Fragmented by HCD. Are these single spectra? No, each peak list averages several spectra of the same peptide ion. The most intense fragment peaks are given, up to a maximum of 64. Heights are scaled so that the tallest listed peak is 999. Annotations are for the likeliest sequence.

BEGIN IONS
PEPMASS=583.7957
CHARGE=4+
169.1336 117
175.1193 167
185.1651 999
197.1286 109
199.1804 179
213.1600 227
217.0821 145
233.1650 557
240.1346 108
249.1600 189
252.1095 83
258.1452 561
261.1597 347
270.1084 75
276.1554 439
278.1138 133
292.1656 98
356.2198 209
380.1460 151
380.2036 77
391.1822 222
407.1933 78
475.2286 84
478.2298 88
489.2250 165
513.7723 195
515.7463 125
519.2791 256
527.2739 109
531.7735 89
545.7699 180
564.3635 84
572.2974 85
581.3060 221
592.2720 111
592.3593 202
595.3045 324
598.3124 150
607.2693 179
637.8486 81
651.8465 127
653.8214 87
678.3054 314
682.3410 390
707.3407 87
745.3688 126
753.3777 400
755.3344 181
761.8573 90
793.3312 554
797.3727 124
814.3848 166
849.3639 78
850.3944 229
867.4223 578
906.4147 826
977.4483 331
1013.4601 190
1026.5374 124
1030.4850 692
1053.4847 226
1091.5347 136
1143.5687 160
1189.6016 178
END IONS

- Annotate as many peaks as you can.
  276.1554  y2
391.1822  y3
519.2791  y4
682.3410  y5
753.3777  y6
867.4223  y7
1030.4850  y8
515.7463  y8^2+
1143.5687  y9
653.8214  y10^2+
761.8573  y12^2+
797.3727  y13^2+
707.3407  y17^3+
213.1600  b2
592.3593  b5
1026.5374  b9
513.7723  b9^2+
1189.6016  b10
595.3045  b10^2+
651.8465  b11^2+
527.2739  b13^3+
258.1452  y2-18
850.3944  y7-17
1013.4601  y8-17
185.1651  a2
564.3635  a5
217.0821  internal SE
252.1095  internal NH
278.1138  internal YN
292.1656  internal YK
380.1460  internal SEY
380.2036  internal KNH
407.1933  internal YKD
478.2298  internal AYKD

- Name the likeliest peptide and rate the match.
  VIKNHFASEYIYNAYKDEK
Confidence: confident, 99%